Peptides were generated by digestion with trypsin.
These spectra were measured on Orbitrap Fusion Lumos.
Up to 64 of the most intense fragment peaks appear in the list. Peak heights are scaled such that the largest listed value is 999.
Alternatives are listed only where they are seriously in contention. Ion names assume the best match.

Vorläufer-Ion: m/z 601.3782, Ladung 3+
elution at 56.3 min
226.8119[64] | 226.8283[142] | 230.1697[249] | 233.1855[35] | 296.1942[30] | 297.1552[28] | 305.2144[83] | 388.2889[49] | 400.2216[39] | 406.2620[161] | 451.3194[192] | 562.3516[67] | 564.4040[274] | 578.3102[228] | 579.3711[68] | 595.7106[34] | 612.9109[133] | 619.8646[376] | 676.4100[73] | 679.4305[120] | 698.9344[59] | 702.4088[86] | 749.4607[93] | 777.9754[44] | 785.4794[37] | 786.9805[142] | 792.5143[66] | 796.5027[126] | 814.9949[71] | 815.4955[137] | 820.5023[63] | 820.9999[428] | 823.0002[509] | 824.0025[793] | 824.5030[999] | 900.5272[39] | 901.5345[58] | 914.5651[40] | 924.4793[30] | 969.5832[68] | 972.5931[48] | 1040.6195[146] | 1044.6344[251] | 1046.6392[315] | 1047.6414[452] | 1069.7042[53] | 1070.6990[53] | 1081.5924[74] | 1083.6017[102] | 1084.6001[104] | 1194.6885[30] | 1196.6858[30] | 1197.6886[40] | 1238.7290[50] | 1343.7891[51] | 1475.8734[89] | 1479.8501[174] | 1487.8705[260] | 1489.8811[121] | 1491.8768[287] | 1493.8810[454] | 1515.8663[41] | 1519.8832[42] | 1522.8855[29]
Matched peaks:
451.3194: y1+ +K[+304.2071]
564.4040: y2+ +I
679.4305: y3+ +D
792.5143: y4+ +L
612.9109: y5++ +K[+304.2071]
698.9344: y7++ +GD
406.2620: b1+ +[+304.2071]-T
578.3102: b3+ +GD
562.3516: b5++ +K[+304.2071]L
1238.7290: b6+ +D
619.8646: b6++
676.4100: b7++ +I
305.2144: cleaved tag
Proposed peptide: [+304.2071]-TGDK[+304.2071]LDIK[+304.2071]
ID confidence: 0.99
Also possible: none
Modified residues: a TMTpro tag on the N-terminus, a TMTpro tag on K4 and a TMTpro tag on K8
Formula: C62[13C]21H143N13[15N]6O23
Precursor mass error: -0.2 ppm
Intensity explained: 20%
Bonds covered: 6 of 7
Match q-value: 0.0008
Order not shown by the fragments: G2-D3
Probable second peptide in the scan: [+304.2071]-TPAQIVIR, 2+, precursor 601.38. Ions: b4+ 702.4088, y7+ 796.5027, b5+ 815.4955, b6+ 914.5651